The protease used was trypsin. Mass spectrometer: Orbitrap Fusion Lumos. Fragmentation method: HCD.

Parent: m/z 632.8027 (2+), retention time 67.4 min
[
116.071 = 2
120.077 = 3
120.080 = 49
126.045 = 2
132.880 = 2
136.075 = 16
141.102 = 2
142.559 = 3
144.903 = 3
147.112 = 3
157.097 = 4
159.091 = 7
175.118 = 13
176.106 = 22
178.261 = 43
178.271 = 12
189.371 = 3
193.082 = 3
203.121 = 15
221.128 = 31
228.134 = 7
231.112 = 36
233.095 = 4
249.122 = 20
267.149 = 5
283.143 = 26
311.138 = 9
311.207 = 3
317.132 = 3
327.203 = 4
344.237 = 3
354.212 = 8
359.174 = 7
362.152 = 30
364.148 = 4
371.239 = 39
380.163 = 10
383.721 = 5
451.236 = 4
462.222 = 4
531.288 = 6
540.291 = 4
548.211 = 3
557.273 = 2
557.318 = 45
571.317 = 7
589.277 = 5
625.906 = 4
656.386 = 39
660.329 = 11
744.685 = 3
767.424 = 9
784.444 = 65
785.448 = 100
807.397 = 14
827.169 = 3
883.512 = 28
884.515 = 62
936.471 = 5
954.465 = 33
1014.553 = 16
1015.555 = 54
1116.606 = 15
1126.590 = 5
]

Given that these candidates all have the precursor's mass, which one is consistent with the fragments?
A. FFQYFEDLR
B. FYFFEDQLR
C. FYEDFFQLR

B, namely FYFFEDQLR. Matches (b and y ions) = 1 for A, 6 for B and 3 for C.

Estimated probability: 99%
Ions assigned: 120.080 -> imm. F; 136.075 -> imm. Y; 175.118 -> y1; 283.143 -> a2; 311.138 -> b2; 531.288 -> y4; 660.329 -> y5; 807.397 -> y6; 954.465 -> y7
Looks chimeric with: FTMVQVWPVR (2+), giving 249.122 -> b2; 371.239 -> y3; 380.163 -> b3; 557.318 -> y4; 656.386 -> y5; 784.444 -> y6; 883.512 -> y7; 1014.553 -> y8